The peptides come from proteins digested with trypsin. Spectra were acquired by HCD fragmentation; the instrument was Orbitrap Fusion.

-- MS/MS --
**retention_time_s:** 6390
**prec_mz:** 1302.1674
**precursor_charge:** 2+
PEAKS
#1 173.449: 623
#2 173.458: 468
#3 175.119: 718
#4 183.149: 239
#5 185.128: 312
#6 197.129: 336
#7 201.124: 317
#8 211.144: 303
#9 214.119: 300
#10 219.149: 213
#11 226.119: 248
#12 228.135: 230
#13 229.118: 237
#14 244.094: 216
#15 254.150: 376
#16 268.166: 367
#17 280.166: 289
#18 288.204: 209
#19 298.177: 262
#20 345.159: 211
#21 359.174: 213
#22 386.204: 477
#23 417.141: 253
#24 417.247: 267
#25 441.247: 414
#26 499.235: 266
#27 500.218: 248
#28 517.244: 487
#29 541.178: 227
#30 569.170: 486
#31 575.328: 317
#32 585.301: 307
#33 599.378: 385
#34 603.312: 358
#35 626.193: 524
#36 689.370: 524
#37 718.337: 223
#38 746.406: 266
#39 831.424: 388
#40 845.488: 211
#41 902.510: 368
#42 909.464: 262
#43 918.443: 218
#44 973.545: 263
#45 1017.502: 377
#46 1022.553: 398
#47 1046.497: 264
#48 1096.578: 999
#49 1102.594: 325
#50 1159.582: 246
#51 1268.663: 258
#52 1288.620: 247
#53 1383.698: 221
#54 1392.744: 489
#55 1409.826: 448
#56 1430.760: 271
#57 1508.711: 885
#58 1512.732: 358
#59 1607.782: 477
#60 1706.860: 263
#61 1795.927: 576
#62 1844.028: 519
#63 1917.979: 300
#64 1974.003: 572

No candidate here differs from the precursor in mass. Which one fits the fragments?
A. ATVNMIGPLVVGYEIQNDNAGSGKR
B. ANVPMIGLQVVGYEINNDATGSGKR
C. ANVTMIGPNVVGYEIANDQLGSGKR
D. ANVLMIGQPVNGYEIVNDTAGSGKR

Option A. Matched b and y ions stand at 13 for A, 1 for B, 5 for C and 2 for D.

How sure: 0.99
Peak assignments: y1 = 175.119, b3-H2O = 254.150, internal-IGP = 268.166, internal-VNM = 345.159, internal-NMI = 359.174, b4 = 386.204, b5-H2O = 499.235, b5-NH3 = 500.218, b5 = 517.244, y6 = 575.328, y7 = 689.370, y9 = 918.443, y10 = 1046.497, y11 = 1159.582, y12 = 1288.620, y14 = 1508.711, y15 = 1607.782, y16 = 1706.860, y19 = 1974.003